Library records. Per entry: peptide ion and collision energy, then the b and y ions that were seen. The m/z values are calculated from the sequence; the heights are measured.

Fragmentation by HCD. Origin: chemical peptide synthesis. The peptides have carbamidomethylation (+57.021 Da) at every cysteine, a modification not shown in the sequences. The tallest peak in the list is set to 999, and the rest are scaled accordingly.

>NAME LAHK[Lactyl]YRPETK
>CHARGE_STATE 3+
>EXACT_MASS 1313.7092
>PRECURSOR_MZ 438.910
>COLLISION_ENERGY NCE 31
      m/z   rel_int assignment
  147.113       230        y1
  185.128       256        b2
  237.632         6      y4++
  248.160       373        y2
  315.682        20      y5++
  322.187       130        b3
  377.203        30        y3
  397.214       126      y6++
  421.238        80      b6++
  474.256        83        y4
  497.272       287      y7++
  522.303        37        b4
  534.285       210      b8++
  565.801       999      y8++
  584.809        44      b9++
  601.320       579      y9++
  630.357        39        y5
  685.367         6        b5
  793.420       201        y6
  841.468        19        b6
  993.536       170        y7
 1067.563         6        b8

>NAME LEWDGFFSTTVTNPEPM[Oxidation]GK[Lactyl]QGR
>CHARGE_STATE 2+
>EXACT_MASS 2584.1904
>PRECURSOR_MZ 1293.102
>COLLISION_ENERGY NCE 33
      m/z   rel_int assignment
  175.119       685        y1
  232.140       205        y2
  243.134       400        b2
  360.199       341        y3
  544.240       191        b4
  617.337       245        y5
  861.425       934        y7
 1087.520       999        y9
 1201.563       503       y10
 1302.611       762       y11
 1401.679       256       y12
 1690.807       195       y15

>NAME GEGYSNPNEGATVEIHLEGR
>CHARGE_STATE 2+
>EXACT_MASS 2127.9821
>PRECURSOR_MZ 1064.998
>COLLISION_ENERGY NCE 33
      m/z   rel_int assignment
  175.119       112        y1
  187.071        70        b2
  232.140       377        y2
  244.093       192        b3
  361.183       313        y3
  474.267       220        y4
  611.326       670        y5
  724.410       302        y6
  761.386       354     y14++
  853.453       381        y7
  952.521       309        y8
 1053.569       371        y9
 1124.606       145       y10
 1181.627       749       y11
 1310.670       201       y12
 1424.713       171       y13
 1521.766       999       y14
 1635.808        82       y15

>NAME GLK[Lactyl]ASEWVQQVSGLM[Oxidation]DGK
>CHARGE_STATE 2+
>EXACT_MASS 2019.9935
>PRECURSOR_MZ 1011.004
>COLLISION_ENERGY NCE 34
      m/z   rel_int assignment
  147.113       362        y1
  171.113       180        b2
  204.134       307        y2
  319.161       224        y3
  371.229       999        b3
  442.266       189        b4
  466.197       403        y4
  529.298        63        b5
  579.281       139        y5
  636.302       422        y6
  658.341        88        b6
  723.334       681        y7
  746.859        70     y13++
  822.403       279        y8
  844.420        96        b7
  943.488       151        b8
  950.461       283        y9
 1078.520       623       y10
 1177.588       291       y11
 1363.667       161       y12
 1492.710        82       y13
 1579.742       133       y14
 1650.779       146       y15

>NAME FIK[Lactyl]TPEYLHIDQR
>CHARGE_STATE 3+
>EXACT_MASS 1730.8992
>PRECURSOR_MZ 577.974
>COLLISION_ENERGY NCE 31
      m/z   rel_int assignment
  175.119       519        y1
  261.160       165        b2
  303.178       858        y2
  334.677        65      y5++
  391.219        21      y6++
  418.204       376        y3
  461.276       162        b3
  472.751        78      y7++
  531.289       330        y4
  537.272        96      y8++
  562.324        87        b4
  585.799       999      y9++
  601.316         9      b9++
  636.323       325     y10++
  659.376        76        b5
  668.347       385        y5
  715.372        24     b11++
  736.381        60     y11++
  781.432       224        y6
  788.419        12        b6
  792.923         2     y12++
  944.495       676        y7
 1073.537        54        y8
 1170.590       407        y9
 1271.638        46       y10

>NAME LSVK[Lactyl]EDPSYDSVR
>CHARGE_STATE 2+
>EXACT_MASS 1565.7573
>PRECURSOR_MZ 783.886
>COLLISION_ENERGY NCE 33
      m/z   rel_int assignment
  175.119        78        y1
  201.123        95        b2
  274.187        14        y2
  300.192        85        b3
  361.219       118        y3
  476.246        37        y4
  500.308        19        b4
  634.294        60     y10++
  639.310        30        y5
  683.828        13     y11++
  726.342        33        y6
  744.377         9        b6
  823.394       999        y7
  938.421       274        y8
 1067.464       369        y9
 1267.580       229       y10
 1366.649        45       y11
 1453.681        18       y12

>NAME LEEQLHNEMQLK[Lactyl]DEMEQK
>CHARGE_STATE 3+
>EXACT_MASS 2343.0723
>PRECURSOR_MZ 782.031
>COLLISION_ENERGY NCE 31
      m/z   rel_int assignment
  147.113       231        y1
  243.134       999        b2
  275.171       123        y2
  372.177       156        b3
  535.254       345        y4
  546.766       228      y8++
  613.319        75        b5
  626.785        53     b10++
  664.297       638        y5
  779.324       590        y6
  905.420       319     b14++
  979.440       241        y7
  986.959        13     y15++
  993.464       284        b8
 1035.461        12     b16++
 1051.480       255     y16++
 1092.524       477        y8
 1116.001        20     y17++
 1124.504       473        b9
 1220.583       278        y9
 1252.563        92       b10
 1365.647       214       b11

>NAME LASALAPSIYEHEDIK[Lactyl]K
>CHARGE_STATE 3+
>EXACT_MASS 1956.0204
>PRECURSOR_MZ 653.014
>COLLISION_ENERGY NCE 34
      m/z   rel_int assignment
  147.113       164        y1
  185.128       645        b2
  272.160       668        b3
  343.198       259        b4
  347.229       274        y2
  421.224        44      y6++
  456.282        34        b5
  460.313       147        y3
  485.746        19      y7++
  527.319        14        b6
  567.277        73      y8++
  575.340       107        y4
  623.819       109      y9++
  667.335       118     y10++
  704.383       132        y5
  715.862       999     y11++
  751.380       354     y12++
  807.922        52     y13++
  841.441       310        y6
  843.441        57     y14++
  886.957        29     y15++
  970.484       184        y7
 1133.547       468        y8
 1246.631       102        y9
 1333.663       188       y10
 1430.716       604       y11
 1501.753        71       y12

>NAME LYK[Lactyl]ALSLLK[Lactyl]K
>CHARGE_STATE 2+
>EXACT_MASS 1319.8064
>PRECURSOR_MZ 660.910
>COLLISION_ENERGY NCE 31
      m/z   rel_int assignment
  147.113       355        y1
  277.155       247        b2
  347.229       620        y2
  387.260         9      y6++
  460.313       328        y3
  477.271       673        b3
  522.837       195      y8++
  548.308       152        b4
  573.397       220        y4
  604.368        78      y9++
  660.429       478        y5
  748.424        44        b6
  773.513       518        y6
  844.550       999        y7
  861.508        17        b7
  974.592        15        b8
 1044.666       560        y8
 1174.708         6        b9
 1207.730        77        y9

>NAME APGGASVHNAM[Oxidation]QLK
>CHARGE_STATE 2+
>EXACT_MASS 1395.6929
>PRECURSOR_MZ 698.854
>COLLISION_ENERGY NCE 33
      m/z   rel_int assignment
  147.113       242        y1
  169.097       237        b2
  226.119        87        b3
  260.197       256        y2
  283.140       510        b4
  354.177       213        b5
  388.255        94        y3
  429.219        80      y7++
  431.712        77     b10++
  441.209        88        b6
  505.230        98     b11++
  522.269       191      y9++
  535.291       133        y4
  540.278        81        b7
  557.787        62     y10++
  569.259       293     b12++
  586.298       125     y11++
  606.328        78        y5
  614.809       305     y12++
  663.335       999     y13++
  677.337       116        b8
  720.371       330        y6
  791.379       180        b9
  857.430       660        y7
  862.417        79       b10
  956.498       188        y8
 1009.452        95       b11
 1043.530       270        y9
 1114.567        80       y10
 1137.511        71       b12
 1171.589        63       y11
 1228.610       500       y12
 1250.595        66       b13

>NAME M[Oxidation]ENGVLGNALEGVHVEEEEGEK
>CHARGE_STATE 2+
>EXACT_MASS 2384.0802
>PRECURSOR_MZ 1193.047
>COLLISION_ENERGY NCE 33
      m/z   rel_int assignment
  147.113       167        y1
  277.085       312        b2
  333.177       416        y3
  391.128       308        b3
  448.150       586        b4
  462.219       167        y4
  547.218       280        b5
  591.262       271        y5
  660.302       161        b6
  720.305       229        y6
  849.347       488        y7
  902.404       147        b9
  919.942       145     y17++
  948.416       445        y8
 1055.008       131     y20++
 1085.475       999        y9
 1184.543       241       y10
 1241.564       900       y11
 1370.607       391       y12
 1483.691       419       y13
 1554.728       309       y14
 1668.771       248       y15
 1725.793       733       y16
 1838.877       456       y17

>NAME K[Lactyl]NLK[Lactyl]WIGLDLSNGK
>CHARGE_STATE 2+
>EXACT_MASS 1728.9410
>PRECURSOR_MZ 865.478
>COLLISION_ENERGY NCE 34
      m/z   rel_int assignment
  147.113       117        y1
  204.134       132        y2
  315.166       897        b2
  318.177       205        y3
  405.209       373        y4
  428.250       999        b3
  518.293       369        y5
  628.366       213        b4
  633.320       283        y6
  746.404       104        y7
  803.426       967        y8
  814.446       102        b5
  916.510       580        y9
  927.530        69        b6
  984.551        87        b7
 1102.589       770       y10
 1302.705       298       y11
 1415.789       147       y12
 1529.832        32       y13

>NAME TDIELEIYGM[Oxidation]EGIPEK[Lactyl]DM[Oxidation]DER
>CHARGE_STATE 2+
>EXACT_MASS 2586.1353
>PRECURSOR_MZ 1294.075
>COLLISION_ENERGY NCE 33
      m/z   rel_int assignment
  175.119       259        y1
  304.162       752        y2
  330.166       219        b3
  459.209       569        b4
  572.293       239        b5
  701.335       500        b6
  881.367       155        y6
 1107.462       999        y8